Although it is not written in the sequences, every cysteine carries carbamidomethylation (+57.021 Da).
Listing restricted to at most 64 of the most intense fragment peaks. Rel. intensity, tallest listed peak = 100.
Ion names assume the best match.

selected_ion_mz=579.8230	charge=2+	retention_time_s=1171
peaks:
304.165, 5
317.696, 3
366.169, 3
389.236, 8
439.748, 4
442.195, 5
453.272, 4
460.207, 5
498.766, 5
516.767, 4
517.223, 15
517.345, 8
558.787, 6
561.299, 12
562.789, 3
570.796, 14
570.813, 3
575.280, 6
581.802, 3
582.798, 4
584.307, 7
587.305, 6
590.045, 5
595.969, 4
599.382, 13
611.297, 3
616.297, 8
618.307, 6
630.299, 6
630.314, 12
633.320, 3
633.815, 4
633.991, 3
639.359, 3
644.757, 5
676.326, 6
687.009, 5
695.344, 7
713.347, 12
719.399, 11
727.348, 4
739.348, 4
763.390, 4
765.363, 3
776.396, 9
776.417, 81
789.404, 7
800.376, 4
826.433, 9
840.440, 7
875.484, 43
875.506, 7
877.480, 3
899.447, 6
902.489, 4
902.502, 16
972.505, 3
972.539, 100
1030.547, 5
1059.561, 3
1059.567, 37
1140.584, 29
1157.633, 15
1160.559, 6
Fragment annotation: 389.236 = y3 +EIK; 719.399 = y6 +SDK; 776.417 = y7 +G; 875.484 = y8 +V; 972.539 = y9 +P; 1059.567 = y10 +S; 899.447 = b9; 570.813 = p-18(2+); 460.207 = internal SDKE; 584.307 = internal PVGSDK
Sequence: VSPVGSDKEIK
Certainty: 99%
Formula: C50H87N13O18; Monoisotopic mass: 1157.6292 Da; Error: +1.9 ppm; Protein match: Sigma-54-dependent Fis family transcriptional regulator (D1631_10315, A0A3M7TFD0); Position in protein: 269-279; Species: Chryseobacterium nematophagum; Observed mass: 1157.631 Da; Order not fixed by the main ion series: S6-K8, I10-K11

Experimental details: Taxonomy: Chryseobacterium nematophagum. Recorded for this sample: material: culture supernatant (secreted proteins); time: overnight culture; extract: TCA precipitation. Digested with trypsin. Instrument: timsTOF HT.